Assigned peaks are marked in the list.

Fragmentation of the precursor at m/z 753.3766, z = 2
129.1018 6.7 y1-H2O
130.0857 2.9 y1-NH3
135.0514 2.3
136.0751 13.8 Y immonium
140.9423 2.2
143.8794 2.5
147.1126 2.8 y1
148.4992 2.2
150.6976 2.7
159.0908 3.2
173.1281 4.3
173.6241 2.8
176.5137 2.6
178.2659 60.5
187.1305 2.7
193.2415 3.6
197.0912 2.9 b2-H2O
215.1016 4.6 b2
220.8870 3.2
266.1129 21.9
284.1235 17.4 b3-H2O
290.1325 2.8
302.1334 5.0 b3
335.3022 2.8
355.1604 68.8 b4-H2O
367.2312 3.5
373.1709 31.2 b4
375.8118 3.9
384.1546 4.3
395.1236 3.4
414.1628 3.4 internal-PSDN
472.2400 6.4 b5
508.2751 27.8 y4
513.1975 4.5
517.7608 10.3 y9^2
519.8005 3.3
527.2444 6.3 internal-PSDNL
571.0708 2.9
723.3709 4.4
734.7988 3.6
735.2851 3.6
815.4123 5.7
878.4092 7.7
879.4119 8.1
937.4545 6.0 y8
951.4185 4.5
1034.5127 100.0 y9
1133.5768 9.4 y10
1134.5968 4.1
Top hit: [Acetyl]-ATSAVPSDNLPTYK (0.99)
Modifications: acetylation on the N-terminus; Formula: C66H104N16O24; Explained intensity: 63%; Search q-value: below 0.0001; Protein match: Muscle RAS onco homolog (MRAS, A0A096N315); Stretches of unproven order: A1-T2, S7-L10, P11-Y13

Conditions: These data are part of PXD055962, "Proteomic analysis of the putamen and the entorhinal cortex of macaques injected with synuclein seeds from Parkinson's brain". Putamen and entorhinal cortex patches lysed in RIPA; 5 µg protein short SDS-PAGE, in-gel trypsin digestion, peptide extraction; label-free LC-MS/MS on Orbitrap Fusion Lumos. Sample conditions: organism: Papio (baboon). Cleaved with trypsin. The peptide ions were fragmented by HCD; the mass spectrometer was Orbitrap Fusion Lumos.